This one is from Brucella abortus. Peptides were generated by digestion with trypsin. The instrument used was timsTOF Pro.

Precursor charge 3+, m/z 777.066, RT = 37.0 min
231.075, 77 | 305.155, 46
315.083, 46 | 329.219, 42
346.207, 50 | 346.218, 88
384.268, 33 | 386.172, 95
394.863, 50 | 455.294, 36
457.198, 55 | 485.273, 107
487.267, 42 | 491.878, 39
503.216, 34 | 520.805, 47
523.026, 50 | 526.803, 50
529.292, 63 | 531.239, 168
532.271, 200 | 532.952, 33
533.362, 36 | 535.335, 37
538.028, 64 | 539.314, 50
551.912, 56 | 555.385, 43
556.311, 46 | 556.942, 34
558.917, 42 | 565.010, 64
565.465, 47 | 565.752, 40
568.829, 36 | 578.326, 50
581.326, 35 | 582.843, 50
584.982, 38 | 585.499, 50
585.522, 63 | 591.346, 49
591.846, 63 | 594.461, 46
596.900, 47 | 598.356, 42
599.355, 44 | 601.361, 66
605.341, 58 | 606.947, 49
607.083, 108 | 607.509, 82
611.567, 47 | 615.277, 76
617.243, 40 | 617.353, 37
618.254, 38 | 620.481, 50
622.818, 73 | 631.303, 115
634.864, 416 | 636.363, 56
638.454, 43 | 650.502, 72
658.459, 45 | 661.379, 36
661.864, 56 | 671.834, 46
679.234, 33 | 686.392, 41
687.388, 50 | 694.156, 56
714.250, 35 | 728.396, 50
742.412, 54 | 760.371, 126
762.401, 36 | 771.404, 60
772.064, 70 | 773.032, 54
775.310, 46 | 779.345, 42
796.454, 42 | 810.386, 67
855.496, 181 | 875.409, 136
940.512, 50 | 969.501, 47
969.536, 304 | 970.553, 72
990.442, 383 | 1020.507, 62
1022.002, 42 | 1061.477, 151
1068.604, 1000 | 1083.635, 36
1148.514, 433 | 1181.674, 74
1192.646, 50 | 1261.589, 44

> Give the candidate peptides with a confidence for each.
KIINESGLNVISADDLDDAAQK 99%

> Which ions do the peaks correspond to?
346.207 y3+, 532.271 y5+, 760.371 y7+, 875.409 y8+, 990.442 y9+, 1061.477 y10+, 531.239 y10++, 1148.514 y11+, 1261.589 y12+, 631.303 y12++, 598.356 b5+, 742.412 b7+, 855.496 b8+, 969.536 b9+, 485.273 b9++, 1068.604 b10+, 1181.674 b11+, 591.346 b11++, 634.864 b12++, 565.752 y11-H2O++, 671.834 y13-H2O++, 581.326 b5-NH3+, 582.843 b11-NH3++, 661.379 b13-H2O++, 661.864 b13-NH3++, 771.404 parent-NH3+++, 591.846 b11++ isotope

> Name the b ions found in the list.
b5, b7, b8, b9, b10, b11 and b12.

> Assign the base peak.
The peak at m/z 1068.604 is assigned to b10+, which represents the first 10 residues (KIINESGLNV), charge 1+.